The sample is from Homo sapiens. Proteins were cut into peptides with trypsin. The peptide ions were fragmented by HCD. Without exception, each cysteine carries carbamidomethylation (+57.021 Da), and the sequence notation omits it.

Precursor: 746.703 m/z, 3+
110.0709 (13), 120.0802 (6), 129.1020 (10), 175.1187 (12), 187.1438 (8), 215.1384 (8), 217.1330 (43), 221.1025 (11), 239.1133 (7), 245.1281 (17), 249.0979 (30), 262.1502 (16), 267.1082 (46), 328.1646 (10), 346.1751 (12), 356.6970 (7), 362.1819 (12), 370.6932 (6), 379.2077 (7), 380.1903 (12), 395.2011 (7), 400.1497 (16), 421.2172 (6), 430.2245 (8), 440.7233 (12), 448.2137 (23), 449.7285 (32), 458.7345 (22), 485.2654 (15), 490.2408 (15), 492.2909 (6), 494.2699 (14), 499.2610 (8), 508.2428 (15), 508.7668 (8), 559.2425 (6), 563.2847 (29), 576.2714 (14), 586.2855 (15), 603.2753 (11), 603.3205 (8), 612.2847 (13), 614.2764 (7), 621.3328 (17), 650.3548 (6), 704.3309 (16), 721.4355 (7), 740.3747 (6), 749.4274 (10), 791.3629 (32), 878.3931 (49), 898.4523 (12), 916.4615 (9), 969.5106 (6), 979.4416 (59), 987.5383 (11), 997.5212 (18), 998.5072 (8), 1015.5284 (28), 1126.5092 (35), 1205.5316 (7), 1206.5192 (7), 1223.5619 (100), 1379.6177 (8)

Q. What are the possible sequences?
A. EHLQIHTGVPFTSSQQGESR
Estimated confidence: 0.99

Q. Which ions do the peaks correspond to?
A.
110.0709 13 immonium H
120.0802 6 immonium F
129.1020 10 ?
175.1187 12 y1+
187.1438 8 ?
215.1384 8 ?
217.1330 43 PF-CO internal
221.1025 11 ?
239.1133 7 a2+
245.1281 17 PF internal
249.0979 30 b2-H2O+
262.1502 16 y2+
267.1082 46 b2+
328.1646 10 PFT-H2O internal
346.1751 12 PFT internal
356.6970 7 ?
362.1819 12 b3-H2O+
370.6932 6 b6-H2O++
379.2077 7 HLQ internal
380.1903 12 b3+
395.2011 7 HTGV internal
400.1497 16 ?
421.2172 6 b7-H2O++
430.2245 8 b7++
440.7233 12 ?
448.2137 23 y4+
449.7285 32 b8-H2O++
458.7345 22 b8++
485.2654 15 ?
490.2408 15 b4-H2O+
492.2909 6 HLQI internal
494.2699 14 ?
499.2610 8 b9-H2O++
508.2428 15 ?
508.7668 8 ?
559.2425 6 y5-NH3+
563.2847 29 ?
576.2714 14 y5+
586.2855 15 ?
603.2753 11 y11-H2O++
603.3205 8 b5-H2O+
612.2847 13 y11++
614.2764 7 ?
621.3328 17 b5+
650.3548 6 ?
704.3309 16 y6+
721.4355 7 ?
740.3747 6 b6-H2O+
749.4274 10 ?
791.3629 32 y7+
878.3931 49 y8+
898.4523 12 b8-H2O+
916.4615 9 b8+
969.5106 6 ?
979.4416 59 y9+
987.5383 11 a9+
997.5212 18 b9-H2O+
998.5072 8 b9-NH3+
1015.5284 28 b9+
1126.5092 35 y10+
1205.5316 7 ?
1206.5192 7 ?
1223.5619 100 y11+
1379.6177 8 ?